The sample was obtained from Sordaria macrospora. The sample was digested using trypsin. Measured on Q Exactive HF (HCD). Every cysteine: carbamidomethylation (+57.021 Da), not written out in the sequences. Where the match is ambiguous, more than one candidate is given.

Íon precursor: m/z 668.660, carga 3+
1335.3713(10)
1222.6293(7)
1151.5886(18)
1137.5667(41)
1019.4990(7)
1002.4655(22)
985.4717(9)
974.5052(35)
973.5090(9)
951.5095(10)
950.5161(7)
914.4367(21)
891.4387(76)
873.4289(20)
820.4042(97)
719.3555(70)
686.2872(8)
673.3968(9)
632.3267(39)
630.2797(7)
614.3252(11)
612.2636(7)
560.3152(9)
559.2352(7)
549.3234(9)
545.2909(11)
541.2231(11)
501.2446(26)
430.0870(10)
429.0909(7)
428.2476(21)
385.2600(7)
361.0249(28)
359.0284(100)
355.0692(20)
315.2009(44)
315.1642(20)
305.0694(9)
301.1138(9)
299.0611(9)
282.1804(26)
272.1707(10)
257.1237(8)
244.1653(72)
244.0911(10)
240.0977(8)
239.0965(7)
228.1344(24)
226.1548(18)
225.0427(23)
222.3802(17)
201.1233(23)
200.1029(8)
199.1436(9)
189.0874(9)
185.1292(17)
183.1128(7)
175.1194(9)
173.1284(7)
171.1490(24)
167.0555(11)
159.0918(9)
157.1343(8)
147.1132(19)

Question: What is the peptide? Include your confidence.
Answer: ISVQWGGEGAQATSSTEAPK (prob. 0.99)

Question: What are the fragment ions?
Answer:
147.1132,y1
159.0918,imm. W
173.1284,a2
183.1128,b2-H2O
189.0874,internal TS
200.1029,internal AQ
201.1233,b2
226.1548,y2-H2O
228.1344,internal VQ
244.0911,internal GGE
244.1653,y2
257.1237,internal GAQ
282.1804,b3-H2O
301.1138,internal GGEG
315.1642,internal SVQ
315.2009,y3
428.2476,b4
501.2446,y10-H2O(2+)
545.2909,y5
614.3252,b5
632.3267,y6
719.3555,y7
820.4042,y8
873.4289,y9-H2O
891.4387,y9
914.4367,b9
985.4717,b10
1002.4655,y10-NH3
1019.4990,y10

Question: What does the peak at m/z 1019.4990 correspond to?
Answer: m/z 1019.4990 corresponds to y10, i.e. the last 10 residues (QATSSTEAPK), charge 1+.

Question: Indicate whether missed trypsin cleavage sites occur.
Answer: No, none.

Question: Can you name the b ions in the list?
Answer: b2, b4, b5, b9 and b10.